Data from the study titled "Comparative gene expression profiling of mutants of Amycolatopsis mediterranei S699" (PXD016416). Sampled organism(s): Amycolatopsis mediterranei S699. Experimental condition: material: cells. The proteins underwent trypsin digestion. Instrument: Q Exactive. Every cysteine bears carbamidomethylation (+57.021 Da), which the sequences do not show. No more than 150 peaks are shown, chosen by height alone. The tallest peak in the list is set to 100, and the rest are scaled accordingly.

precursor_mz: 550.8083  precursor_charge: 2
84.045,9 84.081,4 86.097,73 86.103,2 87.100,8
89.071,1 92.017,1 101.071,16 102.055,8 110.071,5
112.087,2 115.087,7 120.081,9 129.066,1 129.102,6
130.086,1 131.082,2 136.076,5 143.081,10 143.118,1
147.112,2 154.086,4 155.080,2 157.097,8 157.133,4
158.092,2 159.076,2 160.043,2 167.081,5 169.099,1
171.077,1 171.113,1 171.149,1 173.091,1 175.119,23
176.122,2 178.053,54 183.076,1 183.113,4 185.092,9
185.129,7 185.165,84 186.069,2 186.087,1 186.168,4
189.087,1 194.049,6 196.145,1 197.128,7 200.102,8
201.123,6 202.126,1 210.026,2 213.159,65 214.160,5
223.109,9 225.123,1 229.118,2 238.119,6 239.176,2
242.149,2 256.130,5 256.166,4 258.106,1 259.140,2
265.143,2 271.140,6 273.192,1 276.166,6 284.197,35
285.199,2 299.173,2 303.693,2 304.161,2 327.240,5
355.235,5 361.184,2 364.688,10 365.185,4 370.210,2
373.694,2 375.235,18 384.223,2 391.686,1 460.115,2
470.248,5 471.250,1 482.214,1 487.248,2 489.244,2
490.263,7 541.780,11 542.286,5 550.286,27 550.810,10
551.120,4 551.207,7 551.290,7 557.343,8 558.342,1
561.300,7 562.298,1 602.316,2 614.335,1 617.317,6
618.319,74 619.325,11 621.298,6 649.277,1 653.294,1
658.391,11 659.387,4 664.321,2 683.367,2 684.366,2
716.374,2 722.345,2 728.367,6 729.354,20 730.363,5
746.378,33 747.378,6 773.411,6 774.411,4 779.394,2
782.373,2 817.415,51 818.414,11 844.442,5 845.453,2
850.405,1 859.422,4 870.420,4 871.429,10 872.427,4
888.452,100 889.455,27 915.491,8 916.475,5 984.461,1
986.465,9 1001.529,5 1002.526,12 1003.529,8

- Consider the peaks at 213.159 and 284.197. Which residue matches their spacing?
  The gap is 71.038, which matches alanine (A), residue mass 71.037.

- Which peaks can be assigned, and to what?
  - y1, 175.119
- y2, 276.166
- y3, 375.235
- y4, 490.263
- y5, 561.300
- y6, 618.319
- y7, 746.378
- y7++, 373.694
- y8, 817.415
- y9, 888.452
- y10, 1001.529
- b2, 213.159
- b3, 284.197
- b4, 355.235
- y1-NH3, 158.092
- y2-NH3, 259.140
- y7-H2O, 728.367
- y7-NH3, 729.354
- y7-H2O++, 364.688
- y9-NH3, 871.429
- a2, 185.165
- a4, 327.240
- prec++, 550.810
- int AA-CO, 115.087
- int GA, 129.066
- int AA, 143.081
- int LA-CO, 157.133
- int VT-H2O, 183.113
- int LA, 185.129
- int QG, 186.087
- int AQ, 200.102
- int VT, 201.123
- int LAA, 256.166
- int AAQ, 271.140
- int LAAQ, 384.223
- Q-NH3 immonium, 84.045
- L/I immonium, 86.097
- Q immonium, 101.071
- R-NH3 immonium, 112.087
- L/I immonium isotope, 87.100
- y1 isotope, 176.122
- a2 isotope, 186.168
- int VT isotope, 202.126
- b3 isotope, 285.199
- y5 isotope, 562.298
- y6 isotope, 619.325
- y7-NH3 isotope, 730.363
- y7 isotope, 747.378
- y8 isotope, 818.414
- y9-NH3 isotope, 872.427
- y9 isotope, 889.455

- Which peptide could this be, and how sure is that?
  VLAAQGADVTR, 99%

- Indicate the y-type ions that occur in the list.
  y1, y2, y3, y4, y5, y6, y7, y8, y9 and y10.

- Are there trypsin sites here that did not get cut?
  There are none.